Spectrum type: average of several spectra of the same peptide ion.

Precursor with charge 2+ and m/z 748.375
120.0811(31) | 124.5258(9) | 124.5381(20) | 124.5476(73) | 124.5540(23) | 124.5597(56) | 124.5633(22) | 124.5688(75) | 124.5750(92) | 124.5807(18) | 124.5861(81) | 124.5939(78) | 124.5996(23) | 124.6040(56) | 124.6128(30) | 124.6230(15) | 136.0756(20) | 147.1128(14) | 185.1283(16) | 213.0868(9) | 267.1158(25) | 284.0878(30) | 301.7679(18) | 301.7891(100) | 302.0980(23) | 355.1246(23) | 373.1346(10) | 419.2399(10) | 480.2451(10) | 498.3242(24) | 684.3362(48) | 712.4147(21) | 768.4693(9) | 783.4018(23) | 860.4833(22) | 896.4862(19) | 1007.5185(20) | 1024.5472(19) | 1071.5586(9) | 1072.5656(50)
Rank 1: EGDAVQLVGFGT[Formyl]FK
Assignment confidence: firm, 99%
Chemical formula: C68H102N16O22; Cleavages seen: 8 of 13; From protein: DNA-binding protein HU-alpha (hupA, P0ACF0); Location: 38-51
Explained peaks:
* 147.1128 = y1
* 480.2451 = y4
* 684.3362 = y6
* 783.4018 = y7
* 896.4862 = y8
* 1024.5472 = y9
* 302.0980 = b3
* 373.1346 = b4
* 1007.5185 = y9-NH3
* 284.0878 = b3-H2O
* 355.1246 = b4-H2O
* 120.0811 = Imm-F

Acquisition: The origin of the sample is Escherichia coli. Fragmentation type: HCD.